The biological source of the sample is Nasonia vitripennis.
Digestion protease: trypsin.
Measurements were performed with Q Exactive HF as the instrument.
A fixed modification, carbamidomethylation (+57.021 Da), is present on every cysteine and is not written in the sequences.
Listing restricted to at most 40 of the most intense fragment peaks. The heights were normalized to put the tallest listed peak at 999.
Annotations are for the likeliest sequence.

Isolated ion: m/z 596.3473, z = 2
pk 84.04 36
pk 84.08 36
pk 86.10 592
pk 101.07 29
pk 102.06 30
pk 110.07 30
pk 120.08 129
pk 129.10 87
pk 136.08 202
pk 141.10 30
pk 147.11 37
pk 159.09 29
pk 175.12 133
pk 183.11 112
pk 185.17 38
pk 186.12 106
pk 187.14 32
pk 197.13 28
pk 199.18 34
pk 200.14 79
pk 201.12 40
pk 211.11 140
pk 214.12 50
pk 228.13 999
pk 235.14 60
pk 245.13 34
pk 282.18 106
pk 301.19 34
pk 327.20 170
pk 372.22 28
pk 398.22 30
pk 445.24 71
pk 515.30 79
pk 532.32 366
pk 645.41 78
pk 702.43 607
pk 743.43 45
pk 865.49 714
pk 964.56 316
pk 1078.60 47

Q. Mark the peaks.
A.
m/z 86.10: L/I immonium
m/z 120.08: F immonium
m/z 136.08: Y immonium
m/z 175.12: y1
m/z 186.12: NV-CO internal
m/z 200.14: a2
m/z 211.11: b2-NH3
m/z 214.12: NV internal
m/z 228.13: b2
m/z 245.13: PF internal
m/z 327.20: b3
m/z 515.30: y4-NH3
m/z 532.32: y4
m/z 645.41: y5
m/z 702.43: y6
m/z 865.49: y7
m/z 964.56: y8
m/z 1078.60: y9

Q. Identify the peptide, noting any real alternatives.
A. LNVYGLPFIR
Certainty: very strong, 99%

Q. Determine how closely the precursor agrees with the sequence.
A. By calculation the m/z is 596.3479, which means an error of -0.9 ppm.

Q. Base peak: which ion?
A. m/z: 228.13 | Ion: b2 | Description: the first 2 residues (LN), charge 1+

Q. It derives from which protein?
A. Down syndrome cell adhesion molecule-like protein Dscam2 (A0A7M7QEL2), residues 526 to 535; number of other genes with the same peptide: 49.